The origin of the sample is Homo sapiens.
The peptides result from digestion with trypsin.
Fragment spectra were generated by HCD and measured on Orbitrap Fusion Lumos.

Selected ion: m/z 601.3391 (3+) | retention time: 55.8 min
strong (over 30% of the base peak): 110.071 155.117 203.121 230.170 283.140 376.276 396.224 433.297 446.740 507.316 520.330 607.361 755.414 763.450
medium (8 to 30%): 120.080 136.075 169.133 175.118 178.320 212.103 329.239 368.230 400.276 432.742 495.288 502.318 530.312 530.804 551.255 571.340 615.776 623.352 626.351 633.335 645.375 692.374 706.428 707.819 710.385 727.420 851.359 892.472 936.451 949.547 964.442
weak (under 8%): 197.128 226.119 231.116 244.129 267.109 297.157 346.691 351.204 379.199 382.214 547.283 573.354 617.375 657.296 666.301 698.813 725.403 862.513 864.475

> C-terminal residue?
K (lysine).

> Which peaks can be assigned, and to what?
a2 (203.121) | internal SVG-18 (226.119) | whole tag (230.170) | b2 (231.116) | internal SVG (244.129) | internal PNA (283.140) | y1 (376.276) | internal PNAI (396.224) | y2 (433.297) | y3-18 (502.318) | y3 (520.330) | y4 (607.361) | internal PNAIVQ (623.352) | y5 (706.428) | b7 (725.403) | y6 (763.450) | y7 (862.513) | y8 (949.547)

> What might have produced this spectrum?
VMPNAIVQSVGVSSGK[+229.1629] (99%)

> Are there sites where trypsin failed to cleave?
Count: 0.

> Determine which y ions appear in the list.
y1, y2, y3, y4, y5, y6, y7 and y8.